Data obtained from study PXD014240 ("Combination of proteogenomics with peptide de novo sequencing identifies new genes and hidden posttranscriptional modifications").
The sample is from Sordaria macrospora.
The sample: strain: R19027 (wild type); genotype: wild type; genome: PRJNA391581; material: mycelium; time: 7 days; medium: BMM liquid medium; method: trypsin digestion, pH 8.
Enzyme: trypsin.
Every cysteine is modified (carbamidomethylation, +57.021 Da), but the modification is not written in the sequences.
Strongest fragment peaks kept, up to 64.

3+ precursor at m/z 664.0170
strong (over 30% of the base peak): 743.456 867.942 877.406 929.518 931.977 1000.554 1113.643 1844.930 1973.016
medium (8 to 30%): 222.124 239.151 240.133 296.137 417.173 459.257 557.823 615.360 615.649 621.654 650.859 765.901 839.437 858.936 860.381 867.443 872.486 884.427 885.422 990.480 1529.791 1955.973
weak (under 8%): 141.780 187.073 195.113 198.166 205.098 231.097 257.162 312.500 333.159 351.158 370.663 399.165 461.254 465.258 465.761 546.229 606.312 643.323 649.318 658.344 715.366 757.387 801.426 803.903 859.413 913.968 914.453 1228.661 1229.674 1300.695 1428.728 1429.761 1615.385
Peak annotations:
y5: 459.257
y6 +R: 615.360
y7 +K: 743.456
y8 +E: 872.486
y9 +G: 929.518
y9 2+: 465.258
y10 +A: 1000.554
y11 +L: 1113.643
y12 +D: 1228.661
y14 +EA: 1428.728
y15 +T: 1529.791
y17 2+ +GF: 867.443
b2 +KQ: 257.162
b4 +GF: 461.254
b8: 877.406
b9 +L: 990.480
y12-NH3 2+: 606.312
y17-NH3 2+: 858.936
y18-NH3: 1844.930
b2-H2O: 239.151
b2-NH3: 240.133
b4-H2O 2+: 222.124
b8-NH3: 860.381
b14-H2O 2+: 757.387
b18-NH3 2+: 913.968
prec-NH3 3+: 658.344
internal AD: 187.073
internal GF: 205.098
internal TE: 231.097
internal QGF: 333.159
y12 13C: 1229.674
Top candidate: KQGFTEADLAGEKRPGGTK (prob. 0.99)
Modifications: none; Molecular formula: C85H140N26O29; Theoretical neutral mass: 1989.0280 Da; Cleavages seen: 11 of 18; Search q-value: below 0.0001; Protein: RSC complex subunit Rsc7 (SMACR_02795, A0A8S9A1W3); Species: Sordaria macrospora; Precursor neutral mass: 1989.029 Da